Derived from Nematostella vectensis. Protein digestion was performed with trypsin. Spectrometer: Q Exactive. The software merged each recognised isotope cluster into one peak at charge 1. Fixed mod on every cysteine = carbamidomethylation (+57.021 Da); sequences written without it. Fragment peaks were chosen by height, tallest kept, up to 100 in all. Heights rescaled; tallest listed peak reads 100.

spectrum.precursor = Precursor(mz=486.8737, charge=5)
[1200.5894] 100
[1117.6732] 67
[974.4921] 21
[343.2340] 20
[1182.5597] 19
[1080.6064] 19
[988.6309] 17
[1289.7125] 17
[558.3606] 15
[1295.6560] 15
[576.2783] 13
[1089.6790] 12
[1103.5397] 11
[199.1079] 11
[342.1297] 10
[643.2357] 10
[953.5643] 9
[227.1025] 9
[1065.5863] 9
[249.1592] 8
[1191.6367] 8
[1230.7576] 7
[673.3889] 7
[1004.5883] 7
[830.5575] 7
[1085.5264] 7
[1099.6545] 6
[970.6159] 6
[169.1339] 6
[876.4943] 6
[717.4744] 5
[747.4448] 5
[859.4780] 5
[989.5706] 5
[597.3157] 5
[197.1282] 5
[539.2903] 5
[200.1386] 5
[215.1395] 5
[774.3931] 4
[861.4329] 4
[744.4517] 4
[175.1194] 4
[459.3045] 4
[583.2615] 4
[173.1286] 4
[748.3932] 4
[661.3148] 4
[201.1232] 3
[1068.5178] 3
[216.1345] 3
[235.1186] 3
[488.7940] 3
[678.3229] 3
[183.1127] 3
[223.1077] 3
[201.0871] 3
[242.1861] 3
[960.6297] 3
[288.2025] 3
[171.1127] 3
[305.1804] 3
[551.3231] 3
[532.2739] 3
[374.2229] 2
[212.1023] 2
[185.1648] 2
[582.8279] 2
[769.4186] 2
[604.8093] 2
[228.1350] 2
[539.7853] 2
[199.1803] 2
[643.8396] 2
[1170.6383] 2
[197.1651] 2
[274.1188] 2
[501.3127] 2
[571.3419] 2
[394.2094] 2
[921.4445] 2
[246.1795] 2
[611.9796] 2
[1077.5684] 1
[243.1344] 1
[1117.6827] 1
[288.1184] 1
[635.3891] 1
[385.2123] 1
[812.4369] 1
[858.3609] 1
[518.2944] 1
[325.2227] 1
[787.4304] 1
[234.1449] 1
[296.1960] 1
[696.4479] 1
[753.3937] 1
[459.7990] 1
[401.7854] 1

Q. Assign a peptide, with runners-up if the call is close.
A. KLKPHLLSAEIPEDWDSKPVK
Reliability: confident

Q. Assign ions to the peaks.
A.
246.18 → y2
343.23 → y3
558.36 → y5
673.39 → y6
974.49 → y8
1103.54 → y9
1200.59 → y10
242.19 → b2
717.47 → b6
830.56 → b7
459.30 → b8++
988.63 → b9
1117.67 → b10
1230.76 → b11
325.22 → y3-H2O
1085.53 → y9-H2O
1295.66 → y11-H2O
970.62 → b9-H2O
1099.65 → b10-H2O
960.63 → a9
1089.68 → a10
169.13 → int(PV-CO)
173.13 → int(LS-CO)
183.11 → int(LS-H2O)
197.13 → int(PV)
199.11 → int(PE-CO)
201.09 → int(AE)
201.12 → int(LS)
215.14 → int(EI-CO)
216.13 → int(SK)
227.10 → int(PE)
235.12 → int(PH)
243.13 → int(EI)
288.12 → int(SAE)
342.13 → int(PED)
643.24 → int(PEDWD)

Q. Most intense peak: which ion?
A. m/z 1200.5894 is identified as y10, representing the last 10 residues (PEDWDSKPVK), charge 1+.

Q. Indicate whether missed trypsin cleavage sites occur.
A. After K1; 1 in total.

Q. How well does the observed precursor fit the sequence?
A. Referenced to the computed m/z of 486.8736, the error is +0.1 ppm.